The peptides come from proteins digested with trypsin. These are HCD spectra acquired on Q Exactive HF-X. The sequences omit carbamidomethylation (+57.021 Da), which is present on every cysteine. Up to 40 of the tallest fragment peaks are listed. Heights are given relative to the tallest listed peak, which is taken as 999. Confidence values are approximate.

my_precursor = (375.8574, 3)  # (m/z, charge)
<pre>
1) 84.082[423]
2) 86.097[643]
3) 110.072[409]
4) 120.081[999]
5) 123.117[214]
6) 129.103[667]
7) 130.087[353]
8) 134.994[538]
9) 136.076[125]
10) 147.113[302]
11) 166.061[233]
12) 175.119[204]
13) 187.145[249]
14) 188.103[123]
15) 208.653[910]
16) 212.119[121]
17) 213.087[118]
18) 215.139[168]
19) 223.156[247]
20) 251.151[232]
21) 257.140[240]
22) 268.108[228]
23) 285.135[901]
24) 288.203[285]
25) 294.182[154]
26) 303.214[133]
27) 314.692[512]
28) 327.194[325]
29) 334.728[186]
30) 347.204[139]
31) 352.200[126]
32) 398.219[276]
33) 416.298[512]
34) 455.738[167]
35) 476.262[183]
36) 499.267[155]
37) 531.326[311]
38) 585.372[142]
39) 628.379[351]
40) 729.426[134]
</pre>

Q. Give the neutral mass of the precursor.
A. Mass (neutral) 1124.550 Da, computed as (m/z − 1.00728) × 3.

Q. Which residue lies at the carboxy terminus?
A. Lysine, i.e. K.

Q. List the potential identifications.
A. NTPDKFEFK
Estimated probability: 99%

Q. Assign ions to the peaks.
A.
  147.113 y1
  294.182 y2
  212.119 y3++
  455.738 y7++
  129.103 y1-H2O
  130.087 y1-NH3
  188.103 a2
  84.082 immonium K-NH3
  120.081 immonium F

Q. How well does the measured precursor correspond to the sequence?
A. Calculated m/z: 375.8574; error: +0.1 ppm.

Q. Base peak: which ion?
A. m/z 120.081 is labelled immonium F, which refers to the immonium ion of phenylalanine.